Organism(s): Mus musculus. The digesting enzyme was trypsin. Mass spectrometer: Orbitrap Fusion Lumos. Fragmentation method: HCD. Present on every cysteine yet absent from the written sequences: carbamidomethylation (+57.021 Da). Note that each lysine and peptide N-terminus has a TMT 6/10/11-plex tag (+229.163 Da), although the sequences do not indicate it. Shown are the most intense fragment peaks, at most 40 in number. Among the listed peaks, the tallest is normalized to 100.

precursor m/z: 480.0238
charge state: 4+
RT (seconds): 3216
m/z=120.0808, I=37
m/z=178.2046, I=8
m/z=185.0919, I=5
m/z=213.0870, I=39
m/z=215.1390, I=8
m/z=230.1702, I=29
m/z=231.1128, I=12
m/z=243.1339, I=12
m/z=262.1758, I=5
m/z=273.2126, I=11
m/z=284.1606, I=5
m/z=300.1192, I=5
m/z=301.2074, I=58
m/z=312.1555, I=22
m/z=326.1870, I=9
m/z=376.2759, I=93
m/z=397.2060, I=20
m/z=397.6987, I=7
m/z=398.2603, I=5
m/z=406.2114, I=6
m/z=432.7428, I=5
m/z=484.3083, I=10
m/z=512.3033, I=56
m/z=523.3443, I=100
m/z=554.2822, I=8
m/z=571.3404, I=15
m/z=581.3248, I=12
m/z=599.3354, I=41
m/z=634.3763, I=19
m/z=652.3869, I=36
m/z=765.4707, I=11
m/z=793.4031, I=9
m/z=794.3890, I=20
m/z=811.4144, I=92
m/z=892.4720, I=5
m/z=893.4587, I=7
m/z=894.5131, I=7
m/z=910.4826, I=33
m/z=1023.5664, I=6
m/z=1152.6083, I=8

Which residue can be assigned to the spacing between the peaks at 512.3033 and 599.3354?
Gap 87.0321: serine (S), residue mass 87.0320.

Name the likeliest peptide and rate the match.
- APNSPDVLEIEFK: 0.99

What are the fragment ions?
376.2759 y1; 523.3443 y2; 262.1758 y2++; 652.3869 y3; 765.4707 y4; 894.5131 y5; 301.2074 b1; 398.2603 b2; 512.3033 b3; 599.3354 b4; 811.4144 b6; 910.4826 b7; 1023.5664 b8; 1152.6083 b9; 634.3763 y3-H2O; 581.3248 b4-H2O; 793.4031 b6-H2O; 794.3890 b6-NH3; 892.4720 b7-H2O; 893.4587 b7-NH3; 273.2126 a1; 484.3083 a3; 571.3404 a4; 185.0919 SP internal; 213.0870 PD internal; 215.1390 LE-CO internal; 243.1339 LE internal; 300.1192 SPD internal; 312.1555 PDV internal; 554.2822 PDVLE internal; 120.0808 F immonium; 230.1702 cleaved tag

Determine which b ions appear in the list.
b1, b2, b3, b4, b6, b7, b8 and b9.

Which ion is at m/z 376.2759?
The ion y1 accounts for m/z 376.2759: the last residue (K), charge 1+.

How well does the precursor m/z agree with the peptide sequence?
Calculation gives m/z 480.0238, hence an error of 0.0 ppm.

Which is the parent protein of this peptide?
Argininosuccinate synthase (Ass1, P16460), residues 216 to 228.